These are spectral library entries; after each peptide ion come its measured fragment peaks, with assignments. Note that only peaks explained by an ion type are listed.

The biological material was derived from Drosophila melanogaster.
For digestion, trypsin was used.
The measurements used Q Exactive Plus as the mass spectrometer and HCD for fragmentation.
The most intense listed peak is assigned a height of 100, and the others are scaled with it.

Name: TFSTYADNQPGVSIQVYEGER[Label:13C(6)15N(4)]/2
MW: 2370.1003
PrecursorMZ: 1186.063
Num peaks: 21
185.1277 7 y1
371.1919 12 y3
419.1937 7 b4-H2O
500.2338 8 y4
582.2557 6 b5-H2O
653.2975 4 b6-H2O
663.3000 13 y5
762.3660 10 y6
890.4237 12 y7
1003.5095 4 y8
1010.4202 7 b9-H2O
1028.4290 9 b9
1090.5419 26 y9
1177.5386 4 p-NH3++
1246.6277 5 y11
1343.6858 100 y12
1471.7429 9 y13
1585.7903 6 y14
1700.8107 10 y15
1771.8556 11 y16
1934.9023 4 y17
Confidence: very high, 99%